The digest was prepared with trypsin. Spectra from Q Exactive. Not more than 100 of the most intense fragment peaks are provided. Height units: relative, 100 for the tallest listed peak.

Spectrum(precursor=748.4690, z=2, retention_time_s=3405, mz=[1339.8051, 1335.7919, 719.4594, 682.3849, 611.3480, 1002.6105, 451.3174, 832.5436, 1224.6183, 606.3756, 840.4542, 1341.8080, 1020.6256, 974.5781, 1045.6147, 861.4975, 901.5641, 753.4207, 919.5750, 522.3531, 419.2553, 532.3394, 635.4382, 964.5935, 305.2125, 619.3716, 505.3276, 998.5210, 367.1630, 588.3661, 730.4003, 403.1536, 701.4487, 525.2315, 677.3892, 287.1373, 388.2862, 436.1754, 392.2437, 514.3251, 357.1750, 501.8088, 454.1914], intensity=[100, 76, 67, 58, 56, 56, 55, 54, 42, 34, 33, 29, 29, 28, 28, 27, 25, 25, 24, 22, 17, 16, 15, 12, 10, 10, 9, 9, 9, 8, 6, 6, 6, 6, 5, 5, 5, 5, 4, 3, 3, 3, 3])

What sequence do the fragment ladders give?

The precursor sits at m/z 748.4690 with charge 2+, so the neutral mass is 1494.923 Da.

y series, C-terminal residue first, counted from water plus a proton (19.018):
y1 451.3174: +432.2996 = K(+304.21)
y2 522.3531: +71.0357 = A
y3 635.4382: +113.0851 = L/I
y ion 964.5935: +329.1553 = an unassigned stretch
From the last y ion to the whole peptide (MH+): 531.34 = tentatively A + R, or L/I + N, or Q + V, after taking off the terminal +304.21, order unknown

b series (read from the N-terminus; start 1.007, a proton):
b1 419.2553: +418.2480 = N with the terminal +304.21
b2 532.3394: +113.0841 = L/I
b3 619.3716: +87.0322 = S
b5 861.4975: +242.1259 = tentatively E + L/I, order unknown
b6 974.5781: +113.0806 = L/I
b7 1045.6147: +71.0366 = A
Beyond the last b ion, up to the whole peptide (MH+, less water): 432.31 = K(+304.21)

Result: [TMTpro]-NLS{242.1259}LAK[TMTpro], incomplete where a mass is shown. L stands for leucine or isoleucine, which have the same mass.

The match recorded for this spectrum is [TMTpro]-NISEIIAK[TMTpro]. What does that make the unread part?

The gap of 242.1259 is EI, calculated 242.127.
The peptide's calculated mass is 1494.927 Da.

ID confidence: 99%
Marked peaks:
451.3174 → y1
522.3531 → y2
635.4382 → y3
964.5935 → y6
419.2553 → b1
532.3394 → b2
619.3716 → b3
861.4975 → b5
974.5781 → b6
1045.6147 → b7
505.3276 → y2-NH3
514.3251 → b2-H2O
730.4003 → b4-H2O
305.2125 → whole tag